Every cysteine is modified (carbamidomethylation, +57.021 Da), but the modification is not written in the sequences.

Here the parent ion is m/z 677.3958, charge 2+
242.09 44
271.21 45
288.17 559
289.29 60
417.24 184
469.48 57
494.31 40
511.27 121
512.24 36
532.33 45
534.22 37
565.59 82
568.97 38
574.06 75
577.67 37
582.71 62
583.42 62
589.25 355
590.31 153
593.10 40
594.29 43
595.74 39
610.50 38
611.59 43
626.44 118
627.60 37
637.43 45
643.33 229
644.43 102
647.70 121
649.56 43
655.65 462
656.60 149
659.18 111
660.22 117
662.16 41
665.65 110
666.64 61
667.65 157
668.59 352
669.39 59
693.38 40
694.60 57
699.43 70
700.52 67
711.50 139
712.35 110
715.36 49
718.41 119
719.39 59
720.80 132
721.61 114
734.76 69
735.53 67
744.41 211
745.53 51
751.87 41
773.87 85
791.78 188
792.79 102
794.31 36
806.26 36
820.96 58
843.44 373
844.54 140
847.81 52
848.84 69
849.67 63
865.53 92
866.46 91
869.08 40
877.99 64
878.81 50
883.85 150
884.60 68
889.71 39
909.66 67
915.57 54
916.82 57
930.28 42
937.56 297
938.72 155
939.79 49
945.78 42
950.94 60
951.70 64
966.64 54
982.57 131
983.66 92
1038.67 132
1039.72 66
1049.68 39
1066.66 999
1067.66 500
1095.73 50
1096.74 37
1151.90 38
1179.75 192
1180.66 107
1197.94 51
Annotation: y2 +LR 288.17 | y3 +E 417.24 | y5 +PE 643.33 | y6 +T 744.41 | y7 +V 843.44 | b3 +AGL 242.09 | b5 +IR 511.27 | b6 +V 610.50 | b7 +T 711.50 | b9 +PE 937.56 | b10 +E 1066.66 | b11 +L 1179.75 | y2-NH3 271.21 | y8-NH3 982.57 | b5-NH3 494.31 | b7-H2O 693.38 | prec-H2O++ 668.59 | b5 13C 512.24 | y5 13C 644.43 | y6 13C 745.53 | y7 13C 844.54 | b9 13C 938.72 | y8-NH3 13C 983.66 | b10 13C 1067.66 | b11 13C 1180.66
Leading candidate: AGLIRVTPEELR
Assignment confidence: almost certain
Calculated mass: 1352.7776 Da
Mass error: -0.4 ppm
Intensity explained: 46%
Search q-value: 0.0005
Species: Bacillus subtilis
Measured neutral mass: 1352.777 Da

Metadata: The sample was sourced from Bacillus subtilis subsp. subtilis str. 168. Sample conditions: strain: 168 trp+; material: cells (intracellular proteins); extract: Arg-C digest; method: LTQ Orbitrap Elite, CID. Fragmentation type: CID. Expect fragment mass errors of up to 0.5 m/z.